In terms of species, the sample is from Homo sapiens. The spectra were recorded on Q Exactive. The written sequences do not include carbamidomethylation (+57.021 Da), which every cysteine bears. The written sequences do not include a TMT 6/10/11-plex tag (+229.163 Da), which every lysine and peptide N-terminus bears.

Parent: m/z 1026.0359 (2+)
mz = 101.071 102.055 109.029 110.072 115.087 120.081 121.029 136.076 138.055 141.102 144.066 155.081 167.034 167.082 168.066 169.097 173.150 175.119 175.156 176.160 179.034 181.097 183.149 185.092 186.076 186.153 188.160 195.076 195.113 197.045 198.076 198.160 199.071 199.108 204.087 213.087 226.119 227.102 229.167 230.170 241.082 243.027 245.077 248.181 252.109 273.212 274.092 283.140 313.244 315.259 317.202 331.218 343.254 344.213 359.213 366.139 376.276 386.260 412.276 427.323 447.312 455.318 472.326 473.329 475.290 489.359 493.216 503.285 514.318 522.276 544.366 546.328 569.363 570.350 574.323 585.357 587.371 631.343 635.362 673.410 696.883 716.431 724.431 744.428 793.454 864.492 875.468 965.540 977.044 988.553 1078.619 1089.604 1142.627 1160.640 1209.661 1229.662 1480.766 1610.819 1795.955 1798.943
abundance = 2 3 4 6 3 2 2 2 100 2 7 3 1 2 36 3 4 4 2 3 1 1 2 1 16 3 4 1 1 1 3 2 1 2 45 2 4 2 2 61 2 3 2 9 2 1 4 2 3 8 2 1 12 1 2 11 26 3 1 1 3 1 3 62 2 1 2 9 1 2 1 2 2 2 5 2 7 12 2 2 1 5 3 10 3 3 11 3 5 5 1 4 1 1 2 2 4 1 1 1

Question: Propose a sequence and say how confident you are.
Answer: LCAGIMITAS(ph)HNPK, 0.99

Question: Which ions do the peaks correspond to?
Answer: 376.276 is y_1 | 473.329 is y_2 | 587.371 is y_3 | 724.431 is y_4 | 343.254 is b_1 | 503.285 is b_2 | 574.323 is b_3 | 631.343 is b_4 | 744.428 is b_5 | 875.468 is b_6 | 988.553 is b_7 | 1089.604 is b_8 | 1160.640 is b_9 | 455.318 is y_2-H2O | 569.363 is y_3-H2O | 570.350 is y_3-NH3 | 793.454 is y_5-H3PO4 | 864.492 is y_6-H3PO4 | 965.540 is y_7-H3PO4 | 1078.619 is y_8-H3PO4 | 1209.661 is y_9-H3PO4 | 1142.627 is b_9-H2O | 1229.662 is b_10-H3PO4 | 1480.766 is b_12-H3PO4 | 315.259 is a_1 | 475.290 is a_2 | 546.328 is a_3 | 716.431 is a_5 | 977.044 is parent-H3PO4²⁺ | 110.072 is H immonium | 230.170 is cleaved tag

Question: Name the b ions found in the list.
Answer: b1, b2, b3, b4, b5, b6, b7, b8 and b9.

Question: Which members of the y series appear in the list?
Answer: y1, y2, y3 and y4.

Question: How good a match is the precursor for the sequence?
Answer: m/z calculated: 1026.0328. Resulting error: +3.0 ppm.

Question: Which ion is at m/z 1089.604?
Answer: The peak at m/z 1089.604 is b_8: the first 8 residues (LCAGIMIT), charge 1+.